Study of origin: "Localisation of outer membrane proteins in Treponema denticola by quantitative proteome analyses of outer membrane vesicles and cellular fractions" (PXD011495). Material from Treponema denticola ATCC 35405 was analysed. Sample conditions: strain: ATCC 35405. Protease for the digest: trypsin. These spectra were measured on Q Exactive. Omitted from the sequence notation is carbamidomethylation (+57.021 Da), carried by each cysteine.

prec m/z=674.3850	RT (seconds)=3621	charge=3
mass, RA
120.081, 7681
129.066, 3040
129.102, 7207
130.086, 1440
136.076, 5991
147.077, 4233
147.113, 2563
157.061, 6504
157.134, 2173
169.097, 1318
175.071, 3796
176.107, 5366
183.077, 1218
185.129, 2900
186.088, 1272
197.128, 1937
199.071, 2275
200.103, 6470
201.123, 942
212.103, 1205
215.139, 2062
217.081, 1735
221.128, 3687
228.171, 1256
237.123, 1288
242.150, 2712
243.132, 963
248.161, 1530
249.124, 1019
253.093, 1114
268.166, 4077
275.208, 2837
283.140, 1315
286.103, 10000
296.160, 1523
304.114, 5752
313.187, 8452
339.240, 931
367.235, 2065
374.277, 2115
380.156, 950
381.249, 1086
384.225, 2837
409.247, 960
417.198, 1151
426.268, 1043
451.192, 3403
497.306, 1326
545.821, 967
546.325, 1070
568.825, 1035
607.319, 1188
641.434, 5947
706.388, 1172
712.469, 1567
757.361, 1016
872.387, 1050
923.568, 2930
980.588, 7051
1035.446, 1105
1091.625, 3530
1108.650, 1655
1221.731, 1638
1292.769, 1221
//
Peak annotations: 147.113 y1, 275.208 y2, 374.277 y3, 641.434 y6, 712.469 y7, 923.568 y9, 980.588 y10, 1108.650 y11, 1221.731 y12, 1292.769 y13, 175.071 b2, 304.114 b3, 417.198 b4, 129.102 y1-H2O, 130.086 y1-NH3, 1091.625 y11-NH3, 157.061 b2-H2O, 286.103 b3-H2O, 147.077 a2, 268.166 internal-PAV, 283.140 internal-QGP, 313.187 internal-IAQ, 367.235 internal-PAVV, 384.225 internal-AQLA, 426.268 internal-IAQL
Peptide: SSEIAQLAIQGPNAPAVVKK
Est. probability: 0.99
Mods: none | Explained intensity: 54% | Bond coverage: 13 of 19 | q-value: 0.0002 | Protein match: aminomethyltransferase (gcvT, Q73M82) | Protein positions: 137-156 | Organism: Treponema denticola | Precursor neutral mass: 2020.133 Da | Order not fixed by the main ion series: A5-L7, P12-N13, P15-V17